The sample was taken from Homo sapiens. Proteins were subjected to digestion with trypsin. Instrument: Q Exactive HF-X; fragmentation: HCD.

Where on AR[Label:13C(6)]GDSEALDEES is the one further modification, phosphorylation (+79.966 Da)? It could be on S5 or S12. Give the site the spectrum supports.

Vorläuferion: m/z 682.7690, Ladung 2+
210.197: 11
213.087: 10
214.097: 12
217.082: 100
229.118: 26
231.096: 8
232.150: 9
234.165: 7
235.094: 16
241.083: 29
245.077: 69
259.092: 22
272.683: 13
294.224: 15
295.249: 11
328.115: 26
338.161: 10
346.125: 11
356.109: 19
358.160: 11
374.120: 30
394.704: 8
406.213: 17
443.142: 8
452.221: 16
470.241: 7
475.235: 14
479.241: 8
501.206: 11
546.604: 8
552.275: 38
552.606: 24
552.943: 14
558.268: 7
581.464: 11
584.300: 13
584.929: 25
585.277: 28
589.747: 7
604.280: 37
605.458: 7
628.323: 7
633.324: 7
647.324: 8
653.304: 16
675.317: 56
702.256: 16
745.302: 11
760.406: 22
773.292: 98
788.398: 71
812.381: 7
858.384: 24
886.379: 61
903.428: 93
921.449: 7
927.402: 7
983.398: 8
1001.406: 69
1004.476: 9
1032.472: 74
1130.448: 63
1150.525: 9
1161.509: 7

The modification resides on S5; written in full, AR[Label:13C(6)]GDS[Phospho]EALDEES. b7 at 773.292, b9 at 1001.406 and b10 at 1130.448 will fit S5 but will not fit S12.

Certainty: 99%
Assignments:
217.082,y2-18
229.118,internal LD
231.096,internal EE-28
234.165,b2
235.094,y2
241.083,internal EE-18
245.077,internal DE
259.092,internal EE
338.161,b7-98^2
346.125,y3-18
356.109,internal DEE-18
358.160,internal LDE
374.120,internal DEE
394.704,b8-98^2
406.213,b4
452.221,b9-98^2
475.235,b5-98
501.206,b9^2
604.280,b6-98
675.317,b7-98
702.256,b6
745.302,a7
773.292,b7
788.398,b8-98
858.384,a8
886.379,b8
903.428,b9-98
983.398,b9-18
1001.406,b9
1032.472,b10-98
1130.448,b10
1161.509,b11-98